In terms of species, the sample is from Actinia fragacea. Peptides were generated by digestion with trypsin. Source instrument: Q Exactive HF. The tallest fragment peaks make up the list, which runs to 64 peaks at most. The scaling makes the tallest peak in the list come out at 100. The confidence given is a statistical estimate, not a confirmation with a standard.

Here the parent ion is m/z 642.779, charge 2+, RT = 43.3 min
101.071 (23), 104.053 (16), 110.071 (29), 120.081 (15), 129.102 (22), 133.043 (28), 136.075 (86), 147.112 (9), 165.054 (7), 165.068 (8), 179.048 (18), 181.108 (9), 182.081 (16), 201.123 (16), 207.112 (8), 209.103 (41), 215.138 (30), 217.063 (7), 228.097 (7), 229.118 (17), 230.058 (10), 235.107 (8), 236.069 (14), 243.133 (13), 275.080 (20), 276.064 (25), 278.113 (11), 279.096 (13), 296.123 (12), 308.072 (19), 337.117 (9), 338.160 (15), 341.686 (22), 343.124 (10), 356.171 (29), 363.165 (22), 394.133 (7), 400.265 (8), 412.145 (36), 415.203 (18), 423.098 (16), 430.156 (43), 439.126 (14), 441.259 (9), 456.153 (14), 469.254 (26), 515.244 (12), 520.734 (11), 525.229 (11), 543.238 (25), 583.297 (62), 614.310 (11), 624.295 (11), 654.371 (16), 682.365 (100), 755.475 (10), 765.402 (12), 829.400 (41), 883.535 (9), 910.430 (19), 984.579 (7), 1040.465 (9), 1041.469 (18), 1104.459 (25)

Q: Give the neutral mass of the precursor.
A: Result 1283.543 Da; calc: (m/z − 1.00728) × 2.

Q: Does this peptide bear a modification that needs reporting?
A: Yes, namely oxidation on M7 and carbamidomethylation on C8.

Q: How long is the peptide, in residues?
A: 10 residues in total.

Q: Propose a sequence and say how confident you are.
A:
#1 HAFINVM(+15.99)C(+57.02)NY 0.99

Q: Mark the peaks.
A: y1 +Y = 182.08, y2 +N = 296.12, y3 +C(+57.02) = 456.15, b2 +HA = 209.10, b3 +F = 356.17, b4 +I = 469.25, b5 +N = 583.30, b6 +V = 682.37, b6^2 = 341.69, b7 +M(+15.99) = 829.40, b7^2 = 415.20, y2-H2O = 278.11, y2-NH3 = 279.10, y3-NH3 = 439.13, b3-H2O = 338.16, b7-CH4SO = 765.40, b9-H2O^2 = 543.24, a2 = 181.11, a4 = 441.26, a6 = 654.37, internal-C(+57.02)N = 275.08, internal-M(+15.99)C(+57.02) = 308.07, Imm-M = 104.05, Imm-H = 110.07, Imm-F = 120.08, Imm-C(cam) = 133.04, Imm-Y = 136.08

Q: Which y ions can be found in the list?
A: y1, y2 and y3.

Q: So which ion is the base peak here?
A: The signal at m/z 682.365 corresponds to b6, namely the first 6 residues (HAFINV), charge 1+.